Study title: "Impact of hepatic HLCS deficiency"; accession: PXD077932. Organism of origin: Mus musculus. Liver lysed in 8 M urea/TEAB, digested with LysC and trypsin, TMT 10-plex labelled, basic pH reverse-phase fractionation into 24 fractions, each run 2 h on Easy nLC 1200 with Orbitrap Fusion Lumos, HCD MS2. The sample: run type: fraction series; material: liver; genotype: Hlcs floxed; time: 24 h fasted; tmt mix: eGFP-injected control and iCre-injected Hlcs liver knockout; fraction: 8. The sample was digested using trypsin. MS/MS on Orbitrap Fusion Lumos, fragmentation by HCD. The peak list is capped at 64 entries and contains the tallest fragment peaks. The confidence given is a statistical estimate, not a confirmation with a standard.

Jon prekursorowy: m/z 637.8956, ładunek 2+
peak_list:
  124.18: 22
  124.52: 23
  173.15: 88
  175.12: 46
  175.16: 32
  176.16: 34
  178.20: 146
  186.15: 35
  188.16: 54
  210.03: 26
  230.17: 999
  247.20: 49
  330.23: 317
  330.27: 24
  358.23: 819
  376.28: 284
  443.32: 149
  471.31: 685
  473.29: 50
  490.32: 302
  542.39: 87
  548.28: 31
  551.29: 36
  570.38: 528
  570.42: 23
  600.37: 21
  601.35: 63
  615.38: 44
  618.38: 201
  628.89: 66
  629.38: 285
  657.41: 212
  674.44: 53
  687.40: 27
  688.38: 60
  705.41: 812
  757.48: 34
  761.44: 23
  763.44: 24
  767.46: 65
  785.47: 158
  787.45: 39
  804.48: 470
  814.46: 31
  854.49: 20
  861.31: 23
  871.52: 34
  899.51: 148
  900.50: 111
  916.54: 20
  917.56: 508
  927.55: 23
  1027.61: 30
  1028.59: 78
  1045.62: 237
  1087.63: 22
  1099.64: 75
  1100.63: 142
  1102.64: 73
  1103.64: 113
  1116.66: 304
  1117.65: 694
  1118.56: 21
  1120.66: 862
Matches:
1) [+229.1629]-QLVSQNK[+229.1629] (0.99)
Modifications: a TMT 6/10/11-plex tag on the N-terminus and a TMT 6/10/11-plex tag on K7
Formula: C50[13C]8H101N13[15N]2O16
Intensity explained: 67%
Backbone bonds with an ion: 6 of 6
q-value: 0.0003
Protein match: E3 UFM1-protein ligase 1 (Ufl1, Q8CCJ3)
Protein's organism: Mus musculus
Fragment annotation: whole tag 230.17; b1 358.23; y4 705.41; b2 471.31; b3 570.38; y6 917.56; y5 804.48; a1 330.23; y2 490.32; parent-17^2+ 629.38; y1 376.28; b4 657.41; y3 618.38; b5 785.47; a2 443.32; b6 899.51; a3 542.39; parent-18^2+ 628.89; b5-18 767.46; y3-17 601.35; y4-17 688.38; y2-17 473.29; y5-17 787.45; a5 757.48; a6 871.52; y4-18 687.40; y3-18 600.37